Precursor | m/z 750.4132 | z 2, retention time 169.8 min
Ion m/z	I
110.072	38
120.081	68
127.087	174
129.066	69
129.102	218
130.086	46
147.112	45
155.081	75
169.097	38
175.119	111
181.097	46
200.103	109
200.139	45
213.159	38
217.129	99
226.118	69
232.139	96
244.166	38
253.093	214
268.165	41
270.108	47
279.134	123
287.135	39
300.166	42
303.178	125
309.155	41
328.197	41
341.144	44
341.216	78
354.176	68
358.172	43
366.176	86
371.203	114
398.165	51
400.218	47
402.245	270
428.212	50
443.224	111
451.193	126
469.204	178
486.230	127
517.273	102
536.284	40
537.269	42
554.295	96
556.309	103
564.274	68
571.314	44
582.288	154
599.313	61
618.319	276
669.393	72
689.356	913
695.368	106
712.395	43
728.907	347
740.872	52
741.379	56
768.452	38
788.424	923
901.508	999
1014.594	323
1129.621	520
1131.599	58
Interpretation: [Carbamyl]-AGAKDILVATDVAGR
How sure: 90%
Runners-up: AGAK[Carbamyl]DILVATDVAGR [10%]
These differ only in where the modification sits.
PTMs: carbamylation on the N-terminus | Elemental formula: C63H110N20O22 | Monoisotopic mass: 1498.8104 Da | Precursor error: +1.0 ppm | Share of listed intensity explained: 64% | Protein's organism: Homo sapiens | Order not shown by the fragments: A1-K4
Annotated peaks (first sequence):
- int(GA), 129.066
- y1+, 175.119
- int(AK), 200.139
- int(LV), 213.159
- y2+, 232.139
- y3+, 303.178
- b4-NH3+, 354.176
- b4+, 371.203
- y4+, 402.245
- b5-NH3+, 469.204
- b5+, 486.230
- y5+, 517.273
- y11-H2O++, 556.309
- b6-NH3+, 582.288
- b6+, 599.313
- y6+, 618.319
- y7+, 689.356
- b7-NH3+, 695.368
- b7+, 712.395
- y8+, 788.424
- y9+, 901.508
- y10+, 1014.594
- y11+, 1129.621

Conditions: The sample was taken from Homo sapiens. Peptides were produced with trypsin as the protease. Fragmentation by HCD.